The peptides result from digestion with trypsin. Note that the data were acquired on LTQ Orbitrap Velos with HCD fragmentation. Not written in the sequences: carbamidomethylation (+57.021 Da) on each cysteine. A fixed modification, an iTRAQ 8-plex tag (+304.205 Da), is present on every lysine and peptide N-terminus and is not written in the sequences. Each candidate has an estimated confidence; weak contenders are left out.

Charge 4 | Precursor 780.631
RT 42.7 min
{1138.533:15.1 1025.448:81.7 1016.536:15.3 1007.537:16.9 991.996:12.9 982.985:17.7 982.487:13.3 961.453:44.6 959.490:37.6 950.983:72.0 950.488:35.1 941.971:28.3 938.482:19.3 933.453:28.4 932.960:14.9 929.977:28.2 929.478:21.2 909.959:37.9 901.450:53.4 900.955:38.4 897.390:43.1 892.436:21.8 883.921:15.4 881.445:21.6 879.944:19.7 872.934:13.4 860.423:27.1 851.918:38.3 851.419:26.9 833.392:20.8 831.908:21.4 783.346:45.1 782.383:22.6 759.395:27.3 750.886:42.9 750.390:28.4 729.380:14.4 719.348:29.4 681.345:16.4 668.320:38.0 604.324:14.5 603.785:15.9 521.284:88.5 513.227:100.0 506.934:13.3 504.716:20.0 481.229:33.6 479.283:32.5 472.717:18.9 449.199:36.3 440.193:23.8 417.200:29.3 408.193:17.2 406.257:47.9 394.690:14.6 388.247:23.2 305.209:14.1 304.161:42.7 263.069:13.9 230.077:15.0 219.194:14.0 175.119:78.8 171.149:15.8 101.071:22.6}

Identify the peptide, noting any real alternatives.
TDM(ox)DNQIVVSDYAQM(ox)DRVLREER
Confidence in the match: 0.99

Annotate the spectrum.
  175.119 y1 +R
  304.161 y2 +E
  479.283 y7++
  892.436 y14++
  941.971 y15++ +V
  406.257 b1 +T
  521.284 b2 +D
  668.320 b3 +M(ox)
  783.346 b4 +D
  897.390 b5 +N
  1025.448 b6 +Q
  1138.533 b7 +I
  982.487 b22+++
  782.383 y12-H2O++
  860.423 y14-CH4SO++
  883.921 y14-NH3++
  909.959 y15-CH4SO++
  932.960 y15-H2O++
  933.453 y15-NH3++
  982.985 y16-NH3++
  604.324 b3-CH4SO
  719.348 b4-CH4SO
  833.392 b5-CH4SO
  961.453 b6-CH4SO
  101.071 immonium Q
  305.209 intact tag

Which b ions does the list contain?
b1, b2, b3, b4, b5, b6, b7 and b22.

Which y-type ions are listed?
y1, y2, y7, y14 and y15.

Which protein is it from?
T-complex protein 1 subunit delta (Cct4, Q7TPB1, Rattus norvegicus), residues 258 to 280.

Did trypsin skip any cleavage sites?
The chain stayed uncut after R17 and R20, which makes 2.